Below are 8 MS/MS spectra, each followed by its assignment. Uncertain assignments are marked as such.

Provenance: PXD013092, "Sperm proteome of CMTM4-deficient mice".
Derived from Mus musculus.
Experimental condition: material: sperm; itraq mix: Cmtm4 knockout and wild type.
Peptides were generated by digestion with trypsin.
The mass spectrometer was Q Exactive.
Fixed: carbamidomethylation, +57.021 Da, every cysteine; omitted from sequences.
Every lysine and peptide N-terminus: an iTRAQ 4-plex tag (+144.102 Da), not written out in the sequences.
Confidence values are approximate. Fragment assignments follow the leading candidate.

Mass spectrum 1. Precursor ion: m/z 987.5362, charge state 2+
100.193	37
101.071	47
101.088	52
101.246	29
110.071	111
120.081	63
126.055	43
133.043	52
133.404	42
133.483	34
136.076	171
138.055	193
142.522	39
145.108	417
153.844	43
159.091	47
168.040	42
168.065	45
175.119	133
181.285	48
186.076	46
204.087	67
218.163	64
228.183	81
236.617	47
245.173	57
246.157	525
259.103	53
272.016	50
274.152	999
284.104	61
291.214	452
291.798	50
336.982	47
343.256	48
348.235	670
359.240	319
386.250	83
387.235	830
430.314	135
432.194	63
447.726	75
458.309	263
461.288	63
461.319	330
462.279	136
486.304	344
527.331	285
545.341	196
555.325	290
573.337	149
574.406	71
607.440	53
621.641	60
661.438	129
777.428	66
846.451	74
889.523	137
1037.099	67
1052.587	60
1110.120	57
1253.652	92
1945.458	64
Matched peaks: 291.21 -> y1; 348.24 -> y2; 461.32 -> y3; 574.41 -> y4; 661.44 -> y5; 889.52 -> y8; 1052.59 -> y9; 1253.65 -> y12; 274.15 -> b1; 387.24 -> b2; 486.30 -> b3; 573.34 -> b4; 777.43 -> b6; 555.33 -> b4-H2O; 846.45 -> b7-H2O; 246.16 -> a1; 359.24 -> a2; 458.31 -> a3; 545.34 -> a4; 259.10 -> int GNS; 120.08 -> imm. F; 136.08 -> imm. Y; 145.11 -> cleaved tag
Candidates, best first: {"EIVSFGSGYGGNSLLGK with an M+1 precursor": "99%"}

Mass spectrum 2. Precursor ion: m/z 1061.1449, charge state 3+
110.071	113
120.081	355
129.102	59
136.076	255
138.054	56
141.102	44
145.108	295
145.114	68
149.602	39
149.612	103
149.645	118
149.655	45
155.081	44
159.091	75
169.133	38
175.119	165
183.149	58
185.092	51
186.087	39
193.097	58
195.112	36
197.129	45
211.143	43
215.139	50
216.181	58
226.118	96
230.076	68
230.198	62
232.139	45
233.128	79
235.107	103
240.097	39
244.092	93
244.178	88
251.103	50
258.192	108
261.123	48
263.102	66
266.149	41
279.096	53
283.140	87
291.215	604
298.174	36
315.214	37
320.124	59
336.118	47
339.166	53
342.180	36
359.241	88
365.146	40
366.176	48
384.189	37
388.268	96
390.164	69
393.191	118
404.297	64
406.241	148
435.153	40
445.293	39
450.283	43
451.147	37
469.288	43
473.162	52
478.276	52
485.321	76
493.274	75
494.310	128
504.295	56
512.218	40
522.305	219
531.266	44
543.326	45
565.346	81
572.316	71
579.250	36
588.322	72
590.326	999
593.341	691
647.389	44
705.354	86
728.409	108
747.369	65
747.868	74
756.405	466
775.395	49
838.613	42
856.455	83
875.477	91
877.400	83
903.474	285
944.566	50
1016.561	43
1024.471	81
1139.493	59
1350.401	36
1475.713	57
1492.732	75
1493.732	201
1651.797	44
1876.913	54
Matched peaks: 291.22 -> y1; 406.24 -> y2; 493.27 -> y3; 590.33 -> y4; 705.35 -> y5; 877.40 -> y7; 1024.47 -> y8; 1139.49 -> y9; 258.19 -> b1; 359.24 -> b2; 522.31 -> b3; 593.34 -> b4; 756.41 -> b5; 903.47 -> b6; 1016.56 -> b7; 195.11 -> y2-NH3²⁺; 572.32 -> y4-H2O; 504.30 -> b3-H2O; 230.20 -> a1; 494.31 -> a3; 565.35 -> a4; 728.41 -> a5; 875.48 -> a6; 185.09 -> int PS; 230.08 -> int GGD; 235.11 -> int YA; 244.09 -> int GDA; 251.10 -> int YD-CO; 263.10 -> int FD; 279.10 -> int YD; 320.12 -> int FDG; 336.12 -> int DGY; 435.15 -> int DFGD; 451.15 -> int DGYD; 120.08 -> imm. F; 136.08 -> imm. Y; 145.11 -> cleaved tag
Candidates, best first: {"LTYAYFIGGDAGDAFDGYDFGDDPSDK with an M+1 precursor": "99%"}

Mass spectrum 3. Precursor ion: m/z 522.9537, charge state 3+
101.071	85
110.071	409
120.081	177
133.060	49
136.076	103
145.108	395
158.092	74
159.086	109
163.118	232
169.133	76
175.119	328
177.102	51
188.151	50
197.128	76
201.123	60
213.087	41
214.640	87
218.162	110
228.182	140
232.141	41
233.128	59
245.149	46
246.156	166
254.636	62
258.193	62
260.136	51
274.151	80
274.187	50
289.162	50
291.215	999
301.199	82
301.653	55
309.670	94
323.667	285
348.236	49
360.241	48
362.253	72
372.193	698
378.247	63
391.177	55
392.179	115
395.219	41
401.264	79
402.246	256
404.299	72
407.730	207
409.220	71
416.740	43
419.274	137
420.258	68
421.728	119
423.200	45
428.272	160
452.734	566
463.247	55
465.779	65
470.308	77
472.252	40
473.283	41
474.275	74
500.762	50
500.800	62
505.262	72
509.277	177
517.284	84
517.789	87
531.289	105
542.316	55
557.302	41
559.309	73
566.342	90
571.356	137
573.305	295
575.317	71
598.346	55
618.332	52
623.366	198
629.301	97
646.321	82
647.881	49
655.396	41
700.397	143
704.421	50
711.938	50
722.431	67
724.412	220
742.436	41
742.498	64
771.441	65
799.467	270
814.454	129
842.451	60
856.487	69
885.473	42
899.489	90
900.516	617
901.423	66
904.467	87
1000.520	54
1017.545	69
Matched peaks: 291.22 -> y1; 419.27 -> y2; 566.34 -> y3; 623.37 -> y4; 724.41 -> y5; 260.14 -> b1; 517.28 -> b3; 646.32 -> b4; 323.67 -> b4²⁺; 372.19 -> b5²⁺; 842.45 -> b6; 421.73 -> b6²⁺; 472.25 -> b7²⁺; 1000.52 -> b8; 500.76 -> b8²⁺; 274.19 -> y1-NH3; 401.26 -> y2-H2O; 402.25 -> y2-NH3; 629.30 -> b4-NH3; 463.25 -> b7-H2O²⁺; 232.14 -> a1; 618.33 -> a4; 814.45 -> a6; 101.07 -> imm. Q; 120.08 -> imm. F; 145.11 -> cleaved tag
Candidates, best first: {"DRTEPVTGFQK with an M+1 precursor": "99%"}

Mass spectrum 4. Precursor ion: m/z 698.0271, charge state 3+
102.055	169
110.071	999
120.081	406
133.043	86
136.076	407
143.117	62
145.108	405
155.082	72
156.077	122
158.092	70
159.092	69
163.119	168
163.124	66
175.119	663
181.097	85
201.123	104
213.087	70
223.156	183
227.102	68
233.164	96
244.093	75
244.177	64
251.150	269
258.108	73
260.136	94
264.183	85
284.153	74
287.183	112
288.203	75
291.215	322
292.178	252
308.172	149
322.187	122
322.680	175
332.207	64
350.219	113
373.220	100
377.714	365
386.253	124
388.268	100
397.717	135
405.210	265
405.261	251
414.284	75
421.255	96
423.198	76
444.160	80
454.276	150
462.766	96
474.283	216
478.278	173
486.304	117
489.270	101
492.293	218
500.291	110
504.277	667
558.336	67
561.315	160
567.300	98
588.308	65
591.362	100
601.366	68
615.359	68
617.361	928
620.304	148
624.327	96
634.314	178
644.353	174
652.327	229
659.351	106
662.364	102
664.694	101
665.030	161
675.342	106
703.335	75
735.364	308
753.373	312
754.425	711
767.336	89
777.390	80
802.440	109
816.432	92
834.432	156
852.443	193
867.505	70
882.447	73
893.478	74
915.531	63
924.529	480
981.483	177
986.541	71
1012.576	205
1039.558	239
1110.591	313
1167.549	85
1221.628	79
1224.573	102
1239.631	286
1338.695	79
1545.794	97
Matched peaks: 175.12 -> y1; 405.21 -> y3; 504.28 -> y4; 617.36 -> y5; 754.43 -> y6; 377.71 -> y6²⁺; 867.51 -> y7; 924.53 -> y8; 462.77 -> y8²⁺; 1039.56 -> y9; 1110.59 -> y10; 1239.63 -> y11; 1338.70 -> y12; 292.18 -> b1; 405.26 -> b2; 492.29 -> b3; 652.33 -> b4; 753.37 -> b5; 852.44 -> b6; 981.48 -> b7; 1167.55 -> b9; 1224.57 -> b10; 158.09 -> y1-NH3; 1221.63 -> y11-H2O; 474.28 -> b3-H2O; 634.31 -> b4-H2O; 735.36 -> b5-H2O; 834.43 -> b6-H2O; 264.18 -> a1; 624.33 -> a4; 201.12 -> int LS; 223.16 -> int IH-CO; 244.09 -> int ADG; 251.15 -> int IH; 308.17 -> int GIH; 350.22 -> int HLV; 421.26 -> int GIHL; 423.20 -> int DGIH; 102.06 -> imm. E; 110.07 -> imm. H; 120.08 -> imm. F; 133.04 -> imm. C(cam); 145.11 -> cleaved tag
Candidates, best first: {"FLSCTVEADGIHLVTER with an M+1 precursor": "99%"}

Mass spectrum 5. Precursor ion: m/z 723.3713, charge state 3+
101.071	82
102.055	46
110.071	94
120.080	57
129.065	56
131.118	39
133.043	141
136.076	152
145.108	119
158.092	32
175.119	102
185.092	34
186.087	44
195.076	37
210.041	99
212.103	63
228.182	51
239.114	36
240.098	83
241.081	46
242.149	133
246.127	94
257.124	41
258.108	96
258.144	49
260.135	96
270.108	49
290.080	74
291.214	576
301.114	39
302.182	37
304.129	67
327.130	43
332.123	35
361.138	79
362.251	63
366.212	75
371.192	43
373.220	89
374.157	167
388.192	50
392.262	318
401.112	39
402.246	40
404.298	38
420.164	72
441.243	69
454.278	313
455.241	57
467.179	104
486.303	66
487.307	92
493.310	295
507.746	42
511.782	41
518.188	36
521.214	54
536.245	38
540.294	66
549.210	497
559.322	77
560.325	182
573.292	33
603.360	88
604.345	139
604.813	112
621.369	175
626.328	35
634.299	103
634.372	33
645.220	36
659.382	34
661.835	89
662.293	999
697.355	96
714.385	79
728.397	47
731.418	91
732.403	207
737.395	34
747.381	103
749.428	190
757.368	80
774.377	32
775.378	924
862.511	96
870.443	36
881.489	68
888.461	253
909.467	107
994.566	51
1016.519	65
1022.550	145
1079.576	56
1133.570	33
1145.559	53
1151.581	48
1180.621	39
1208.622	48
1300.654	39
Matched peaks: 291.21 -> y1; 392.26 -> y2; 493.31 -> y3; 621.37 -> y4; 749.43 -> y5; 862.51 -> y6; 1022.55 -> y7; 1151.58 -> y8; 260.14 -> b1; 420.16 -> b2; 549.21 -> b3; 662.29 -> b4; 775.38 -> b5; 888.46 -> b6; 1016.52 -> b7; 1145.56 -> b8; 603.36 -> y4-H2O; 604.35 -> y4-NH3; 302.18 -> y4-H2O²⁺; 731.42 -> y5-H2O; 732.40 -> y5-NH3; 366.21 -> y5-H2O²⁺; 1133.57 -> y8-H2O; 757.37 -> b5-H2O; 870.44 -> b6-H2O; 521.21 -> a3; 634.30 -> a4; 747.38 -> a5; 240.10 -> int QE-H2O; 242.15 -> int LQ; 257.12 -> int QQ; 258.11 -> int QE; 290.08 -> int CE; 371.19 -> int LQE; 101.07 -> imm. Q; 102.06 -> imm. E; 133.04 -> imm. C(cam); 145.11 -> cleaved tag
Candidates, best first: {"DCELLLQECIQQTTK with an M+1 precursor": "99%"}

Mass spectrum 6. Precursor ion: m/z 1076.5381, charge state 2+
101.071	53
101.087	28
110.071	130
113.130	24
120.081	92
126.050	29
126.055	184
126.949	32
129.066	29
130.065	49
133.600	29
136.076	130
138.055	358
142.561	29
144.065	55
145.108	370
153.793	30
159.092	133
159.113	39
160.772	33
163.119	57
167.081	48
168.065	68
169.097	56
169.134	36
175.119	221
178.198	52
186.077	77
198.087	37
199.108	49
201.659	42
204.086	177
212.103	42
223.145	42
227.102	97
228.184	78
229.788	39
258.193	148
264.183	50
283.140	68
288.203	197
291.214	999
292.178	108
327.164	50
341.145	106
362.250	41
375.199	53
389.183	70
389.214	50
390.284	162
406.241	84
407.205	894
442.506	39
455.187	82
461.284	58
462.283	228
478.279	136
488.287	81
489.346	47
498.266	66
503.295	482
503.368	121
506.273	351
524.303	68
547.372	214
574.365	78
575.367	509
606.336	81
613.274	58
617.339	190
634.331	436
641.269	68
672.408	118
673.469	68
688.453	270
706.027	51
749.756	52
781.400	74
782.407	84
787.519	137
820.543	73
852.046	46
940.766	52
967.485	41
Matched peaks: 291.21 -> y1; 406.24 -> y2; 503.30 -> y3; 617.34 -> y4; 292.18 -> b1; 407.21 -> b2; 506.27 -> b3; 634.33 -> b4; 781.40 -> b5; 389.21 -> y2-NH3; 264.18 -> a1; 478.28 -> a3; 606.34 -> a4; 341.15 -> int PEN; 455.19 -> int PENN; 641.27 -> int PENNW; 101.07 -> imm. Q; 120.08 -> imm. F; 159.09 -> imm. W; 145.11 -> cleaved tag; 782.41 -> b5+i
Candidates, best first: {"FDVQFPENNWINPDK with an M+1 precursor": "85%", "FDVQFPEN[+0.9840]NWINPDK": "5%", "FDVQFPENN[+0.9840]WINPDK": "5%"}

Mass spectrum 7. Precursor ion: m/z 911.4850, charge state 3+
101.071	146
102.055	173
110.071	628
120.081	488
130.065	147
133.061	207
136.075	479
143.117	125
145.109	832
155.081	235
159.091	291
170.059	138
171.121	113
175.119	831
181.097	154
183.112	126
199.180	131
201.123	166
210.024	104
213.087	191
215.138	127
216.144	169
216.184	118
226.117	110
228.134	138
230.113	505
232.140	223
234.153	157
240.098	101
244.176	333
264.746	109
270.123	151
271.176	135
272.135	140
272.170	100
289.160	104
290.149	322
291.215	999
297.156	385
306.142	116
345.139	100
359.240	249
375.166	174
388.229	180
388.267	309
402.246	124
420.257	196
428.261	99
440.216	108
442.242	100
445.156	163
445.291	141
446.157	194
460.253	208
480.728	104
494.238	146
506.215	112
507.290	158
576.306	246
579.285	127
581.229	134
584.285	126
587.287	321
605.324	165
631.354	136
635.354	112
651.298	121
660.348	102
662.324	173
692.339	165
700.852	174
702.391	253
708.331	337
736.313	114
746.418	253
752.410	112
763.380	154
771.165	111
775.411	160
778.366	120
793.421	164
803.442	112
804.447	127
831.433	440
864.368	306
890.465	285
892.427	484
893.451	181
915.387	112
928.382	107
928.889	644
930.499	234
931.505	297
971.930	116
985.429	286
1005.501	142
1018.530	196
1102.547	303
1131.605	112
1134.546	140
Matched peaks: 291.22 -> y1; 420.26 -> y2; 216.14 -> b1; 579.29 -> b4; 708.33 -> b5; 587.29 -> b10²⁺; 700.85 -> b12²⁺; 402.25 -> y2-H2O; 692.34 -> b12-NH3²⁺; 101.07 -> imm. Q; 102.06 -> imm. E; 110.07 -> imm. H; 136.08 -> imm. Y; 145.11 -> cleaved tag
Candidates, best first: {"AYAEELASHGLNVILISQEEEK with an M+1 precursor": "35%"}

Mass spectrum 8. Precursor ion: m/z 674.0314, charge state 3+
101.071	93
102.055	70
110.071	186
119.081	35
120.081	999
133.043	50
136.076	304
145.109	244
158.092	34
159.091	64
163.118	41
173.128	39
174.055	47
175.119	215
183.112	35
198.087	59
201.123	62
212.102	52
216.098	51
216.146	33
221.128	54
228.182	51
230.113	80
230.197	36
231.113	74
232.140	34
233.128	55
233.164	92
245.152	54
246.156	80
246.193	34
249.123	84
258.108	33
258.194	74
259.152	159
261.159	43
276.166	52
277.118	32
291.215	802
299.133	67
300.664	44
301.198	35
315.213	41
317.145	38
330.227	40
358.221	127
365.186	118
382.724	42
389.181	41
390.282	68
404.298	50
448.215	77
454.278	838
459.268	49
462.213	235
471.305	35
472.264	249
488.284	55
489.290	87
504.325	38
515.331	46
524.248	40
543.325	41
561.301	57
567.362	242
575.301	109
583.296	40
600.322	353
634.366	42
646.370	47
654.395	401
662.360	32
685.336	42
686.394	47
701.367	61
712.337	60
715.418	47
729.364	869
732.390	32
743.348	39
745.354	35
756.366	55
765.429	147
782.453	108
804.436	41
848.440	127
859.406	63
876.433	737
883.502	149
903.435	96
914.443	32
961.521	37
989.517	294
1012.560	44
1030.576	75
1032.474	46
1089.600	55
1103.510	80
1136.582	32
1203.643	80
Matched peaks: 291.22 -> y1; 454.28 -> y2; 567.36 -> y3; 654.40 -> y4; 782.45 -> y5; 883.50 -> y6; 1030.58 -> y7; 259.15 -> b1; 358.22 -> b2; 472.26 -> b3; 600.32 -> b4; 729.36 -> b5; 876.43 -> b6; 989.52 -> b7; 1136.58 -> b8; 765.43 -> y5-NH3; 382.72 -> y5-H2O²⁺; 1012.56 -> y7-H2O; 583.30 -> b4-NH3; 712.34 -> b5-NH3; 859.41 -> b6-NH3; 330.23 -> a2; 701.37 -> a5; 848.44 -> a6; 961.52 -> a7; 173.13 -> int SL-CO; 183.11 -> int SL-H2O; 198.09 -> int QS-H2O; 201.12 -> int SL; 212.10 -> int TQ-H2O; 216.10 -> int QS; 221.13 -> int FT-CO; 230.11 -> int TQ; 231.11 -> int FT-H2O; 233.16 -> int FL-CO; 249.12 -> int FT; 258.11 -> int QE; 261.16 -> int FL; 277.12 -> int EF; 299.13 -> int TQS-H2O; 317.15 -> int TQS; 101.07 -> imm. Q; 102.06 -> imm. E; 120.08 -> imm. F; 136.08 -> imm. Y; 145.11 -> cleaved tag
Candidates, best first: {"NVNQEFLFTQSLYK with an M+1 precursor": "99%"}